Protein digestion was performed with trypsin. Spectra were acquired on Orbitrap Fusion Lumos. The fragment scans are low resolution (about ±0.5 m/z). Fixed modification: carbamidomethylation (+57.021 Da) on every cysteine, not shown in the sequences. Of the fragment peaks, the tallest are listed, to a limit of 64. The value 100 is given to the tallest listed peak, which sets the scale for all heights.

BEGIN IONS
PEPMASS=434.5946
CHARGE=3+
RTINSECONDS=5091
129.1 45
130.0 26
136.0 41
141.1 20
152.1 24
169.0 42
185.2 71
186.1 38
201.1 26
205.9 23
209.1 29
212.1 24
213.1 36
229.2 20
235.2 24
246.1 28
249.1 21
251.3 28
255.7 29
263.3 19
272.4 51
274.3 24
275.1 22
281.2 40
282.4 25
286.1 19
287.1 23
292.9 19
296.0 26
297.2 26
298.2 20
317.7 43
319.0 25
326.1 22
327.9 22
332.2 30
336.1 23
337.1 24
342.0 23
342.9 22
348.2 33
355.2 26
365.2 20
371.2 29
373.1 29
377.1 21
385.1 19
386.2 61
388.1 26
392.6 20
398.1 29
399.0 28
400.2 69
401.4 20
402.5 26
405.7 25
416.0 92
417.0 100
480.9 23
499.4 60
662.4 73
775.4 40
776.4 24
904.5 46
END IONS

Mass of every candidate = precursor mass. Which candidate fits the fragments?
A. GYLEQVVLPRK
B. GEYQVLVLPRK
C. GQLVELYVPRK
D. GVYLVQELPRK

Choice C, GQLVELYVPRK. Matched fragment ions of the b and y series: 3 for A, 3 for B, 11 for C and 4 for D.

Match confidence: 99%
Labelled peaks: 129.1 y1-H2O, 136.0 imm(Y), 152.1 y2²⁺, 281.2 b3-H2O, 332.2 y5²⁺, 400.2 y3, 401.4 y3+i, 499.4 y4, 662.4 y5, 775.4 y6, 776.4 y6+i, 904.5 y7